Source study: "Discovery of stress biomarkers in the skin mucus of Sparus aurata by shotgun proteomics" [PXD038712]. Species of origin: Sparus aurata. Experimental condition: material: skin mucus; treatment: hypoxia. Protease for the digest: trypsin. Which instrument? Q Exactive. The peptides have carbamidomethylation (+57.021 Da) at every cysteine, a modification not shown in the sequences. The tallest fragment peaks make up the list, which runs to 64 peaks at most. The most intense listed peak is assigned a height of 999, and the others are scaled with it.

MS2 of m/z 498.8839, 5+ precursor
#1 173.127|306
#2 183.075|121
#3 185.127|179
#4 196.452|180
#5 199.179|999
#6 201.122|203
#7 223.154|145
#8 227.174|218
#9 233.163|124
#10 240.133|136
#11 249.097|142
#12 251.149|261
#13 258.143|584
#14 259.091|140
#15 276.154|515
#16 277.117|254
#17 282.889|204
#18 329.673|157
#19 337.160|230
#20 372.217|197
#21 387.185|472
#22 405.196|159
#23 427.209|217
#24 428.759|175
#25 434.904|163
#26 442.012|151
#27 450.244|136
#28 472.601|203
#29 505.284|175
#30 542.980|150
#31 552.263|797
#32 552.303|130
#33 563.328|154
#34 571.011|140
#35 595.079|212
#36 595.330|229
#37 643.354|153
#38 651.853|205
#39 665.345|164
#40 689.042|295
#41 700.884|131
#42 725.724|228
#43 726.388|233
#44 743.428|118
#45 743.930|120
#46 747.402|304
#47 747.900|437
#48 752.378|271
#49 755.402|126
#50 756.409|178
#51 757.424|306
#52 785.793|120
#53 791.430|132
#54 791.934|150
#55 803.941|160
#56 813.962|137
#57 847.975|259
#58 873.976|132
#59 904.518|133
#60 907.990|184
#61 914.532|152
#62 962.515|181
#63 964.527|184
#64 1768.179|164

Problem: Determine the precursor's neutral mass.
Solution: From (m/z − 1.00728) × 5 we get 2489.383 Da.

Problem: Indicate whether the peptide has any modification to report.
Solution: No modifications to list.

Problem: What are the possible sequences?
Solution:
#1 LLAQHIAHLFIRDPLSIFEEK (0.99)

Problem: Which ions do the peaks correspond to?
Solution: 173.127 [int. LS-CO], 185.127 [int. LA], 199.179 [a2], 201.122 [int. LS], 223.154 [int. HI-CO], 227.174 [b2], 251.149 [int. HI], 258.143 [y2-H2O], 259.091 [int. EE], 276.154 [y2], 277.117 [int. FE], 337.160 [int. AQH], 387.185 [y3-H2O], 405.196 [y3], 450.244 [int. LAQH], 552.263 [y4], 563.328 [b5], 643.354 [y16+++], 665.345 [y5], 689.042 [y17+++], 747.402 [y12++], 747.900 [y12++ iso1], 752.378 [y6], 755.402 [y19+++], 803.941 [y13++], 904.518 [b16-H2O++], 907.990 [y15++], 962.515 [y8], 964.527 [y16++]

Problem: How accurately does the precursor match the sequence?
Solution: m/z (calc) = 498.8832; error = +1.5 ppm.

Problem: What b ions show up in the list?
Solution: b2 and b5.

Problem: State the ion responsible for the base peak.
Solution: Assignment for m/z 199.179: a2, i.e. the first 2 residues (LL), charge 1+, minus CO.